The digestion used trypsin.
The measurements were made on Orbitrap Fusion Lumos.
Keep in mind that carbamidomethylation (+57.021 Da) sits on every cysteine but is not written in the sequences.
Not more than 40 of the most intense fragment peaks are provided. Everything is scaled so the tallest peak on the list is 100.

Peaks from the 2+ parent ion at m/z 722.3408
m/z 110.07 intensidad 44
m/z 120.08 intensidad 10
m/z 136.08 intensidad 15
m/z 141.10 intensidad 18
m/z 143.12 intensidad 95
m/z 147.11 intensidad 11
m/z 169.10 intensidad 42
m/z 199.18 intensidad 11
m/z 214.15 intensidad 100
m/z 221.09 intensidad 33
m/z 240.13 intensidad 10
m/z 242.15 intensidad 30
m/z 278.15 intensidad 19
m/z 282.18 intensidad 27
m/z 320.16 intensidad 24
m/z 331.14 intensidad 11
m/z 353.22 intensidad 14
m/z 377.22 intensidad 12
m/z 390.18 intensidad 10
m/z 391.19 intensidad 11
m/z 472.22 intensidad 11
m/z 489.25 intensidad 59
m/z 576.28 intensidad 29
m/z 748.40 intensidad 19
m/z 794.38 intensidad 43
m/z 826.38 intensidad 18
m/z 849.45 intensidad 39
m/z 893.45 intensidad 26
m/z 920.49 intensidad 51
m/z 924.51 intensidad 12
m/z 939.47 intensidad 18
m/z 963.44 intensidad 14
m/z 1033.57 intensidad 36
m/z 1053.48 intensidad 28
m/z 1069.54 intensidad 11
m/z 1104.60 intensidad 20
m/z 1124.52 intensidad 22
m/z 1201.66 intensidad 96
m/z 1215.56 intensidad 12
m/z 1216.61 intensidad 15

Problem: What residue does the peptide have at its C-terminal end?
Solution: Lysine, K.

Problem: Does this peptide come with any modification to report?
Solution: No modifications to list.

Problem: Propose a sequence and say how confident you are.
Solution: YGVACVAFSPNMK (0.99)

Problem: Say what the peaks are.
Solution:
- 147.11: y1
- 278.15: y2
- 489.25: y4
- 576.28: y5
- 794.38: y7
- 893.45: y8
- 1053.48: y9
- 1124.52: y10
- 221.09: b2
- 320.16: b3
- 391.19: b4
- 472.22: y4-NH3
- 331.14: int VAC
- 120.08: imm. F
- 136.08: imm. Y

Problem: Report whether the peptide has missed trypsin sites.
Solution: Missed sites: 0.